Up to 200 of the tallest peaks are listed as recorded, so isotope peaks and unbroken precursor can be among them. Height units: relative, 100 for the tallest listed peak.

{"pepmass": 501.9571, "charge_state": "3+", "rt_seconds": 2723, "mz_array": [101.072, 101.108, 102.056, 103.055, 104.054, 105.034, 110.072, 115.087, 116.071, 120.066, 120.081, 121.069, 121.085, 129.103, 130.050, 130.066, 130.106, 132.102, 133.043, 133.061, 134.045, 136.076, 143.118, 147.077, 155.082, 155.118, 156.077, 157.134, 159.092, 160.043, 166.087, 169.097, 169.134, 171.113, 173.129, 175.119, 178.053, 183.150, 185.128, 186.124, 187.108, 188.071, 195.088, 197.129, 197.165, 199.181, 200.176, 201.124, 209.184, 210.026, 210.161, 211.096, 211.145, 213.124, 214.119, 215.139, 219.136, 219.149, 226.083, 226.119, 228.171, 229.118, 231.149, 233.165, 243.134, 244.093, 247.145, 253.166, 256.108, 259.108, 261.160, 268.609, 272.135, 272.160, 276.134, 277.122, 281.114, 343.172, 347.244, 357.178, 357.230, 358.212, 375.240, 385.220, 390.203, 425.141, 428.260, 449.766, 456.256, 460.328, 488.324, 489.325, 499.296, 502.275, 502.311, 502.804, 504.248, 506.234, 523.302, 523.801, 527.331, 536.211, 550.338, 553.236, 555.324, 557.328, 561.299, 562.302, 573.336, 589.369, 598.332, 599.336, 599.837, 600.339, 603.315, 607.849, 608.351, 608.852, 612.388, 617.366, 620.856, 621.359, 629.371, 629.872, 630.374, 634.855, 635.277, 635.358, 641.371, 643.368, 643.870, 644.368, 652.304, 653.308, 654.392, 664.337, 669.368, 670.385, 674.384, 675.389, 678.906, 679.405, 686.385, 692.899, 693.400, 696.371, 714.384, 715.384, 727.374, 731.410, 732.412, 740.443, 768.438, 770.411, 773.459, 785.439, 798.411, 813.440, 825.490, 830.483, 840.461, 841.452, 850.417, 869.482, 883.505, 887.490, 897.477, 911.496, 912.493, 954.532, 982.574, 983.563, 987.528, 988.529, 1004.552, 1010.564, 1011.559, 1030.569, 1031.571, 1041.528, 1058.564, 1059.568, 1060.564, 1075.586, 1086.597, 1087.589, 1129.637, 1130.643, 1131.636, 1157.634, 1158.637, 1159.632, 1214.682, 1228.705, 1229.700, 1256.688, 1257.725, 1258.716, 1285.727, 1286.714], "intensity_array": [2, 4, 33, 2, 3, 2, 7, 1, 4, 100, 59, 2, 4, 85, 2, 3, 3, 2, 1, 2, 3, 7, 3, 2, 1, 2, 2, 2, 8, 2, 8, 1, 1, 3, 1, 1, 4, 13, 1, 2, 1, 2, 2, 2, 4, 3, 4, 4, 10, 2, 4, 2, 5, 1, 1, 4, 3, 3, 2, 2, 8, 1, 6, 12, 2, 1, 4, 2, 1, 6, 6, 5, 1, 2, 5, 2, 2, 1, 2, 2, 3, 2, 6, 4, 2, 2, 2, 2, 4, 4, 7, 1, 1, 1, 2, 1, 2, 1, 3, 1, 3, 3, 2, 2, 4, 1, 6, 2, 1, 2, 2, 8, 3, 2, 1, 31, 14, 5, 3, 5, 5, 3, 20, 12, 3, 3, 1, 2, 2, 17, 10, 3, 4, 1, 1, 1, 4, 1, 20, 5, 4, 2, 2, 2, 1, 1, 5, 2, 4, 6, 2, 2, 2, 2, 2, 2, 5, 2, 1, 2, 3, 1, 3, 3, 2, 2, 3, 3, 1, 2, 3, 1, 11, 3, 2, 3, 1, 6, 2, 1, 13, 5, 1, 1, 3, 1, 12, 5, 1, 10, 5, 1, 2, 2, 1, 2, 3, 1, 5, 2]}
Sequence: KVFLENVIRDAVT
Match confidence: 0.99
PTMs: none
Precursor error: +2.5 ppm
Intensity explained: 50%
Bond coverage: 11 of 12
Cleavage: one end was not made by the enzyme
Order not fixed by the main ion series: K1-V2
Peak labels: a1 = 101.108; y1-H2O = 102.056; y1 = 120.066; imm(F) = 120.081; y1 isotope = 121.069; imm(F) isotope = 121.085; internal AV-CO = 143.118; internal AV = 171.113; internal NV-CO = 186.124; a2 = 200.176; y2-H2O = 201.124; b2-H2O = 210.161; b2-NH3 = 211.145; internal NV = 214.119; internal LE-CO = 215.139; y2 = 219.136; internal VF-CO = 219.149; internal EN-H2O = 226.083; b2 = 228.171; internal FL-CO = 233.165; internal LE = 243.134; internal EN = 244.093; internal VF = 247.145; internal FL = 261.160; internal RD = 272.135; y3-H2O = 272.160; internal RDA = 343.172; a3 = 347.244; internal LEN = 357.178; b3-H2O = 357.230; b3-NH3 = 358.212; b3 = 375.240; internal IRD = 385.220; internal FLE = 390.203; internal IRDA = 456.256; a4 = 460.328; b4 = 488.324; b4 isotope = 489.325; internal FLEN = 504.248; b9++ = 550.338; y5 = 561.299; y5 isotope = 562.302; a5 = 589.369; b10-NH3++ = 599.336; b10-NH3++ isotope = 599.837; b10-NH3++ 2nd isotope = 600.339; b10++ = 607.849; b10++ isotope = 608.351; b10++ 2nd isotope = 608.852; b5 = 617.366; b11-NH3++ = 634.855; b11-NH3++ isotope = 635.358; b11++ = 643.368; b11++ isotope = 643.870; b11++ 2nd isotope = 644.368; y6 = 674.384; y6 isotope = 675.389; b12++ = 692.899; b12++ isotope = 693.400; b6-NH3 = 714.384; b6-NH3 isotope = 715.384; b6 = 731.410; b6 isotope = 732.412; y7 = 773.459; b7 = 830.483; y8-H2O = 869.482; y8 = 887.490; b10 = 1214.682; b11 = 1285.727

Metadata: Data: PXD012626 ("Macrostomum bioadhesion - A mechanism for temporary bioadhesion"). Derived from Macrostomum lignano. Digestion of the proteins employed Lys-N. Which instrument and fragmentation? Q Exactive and HCD.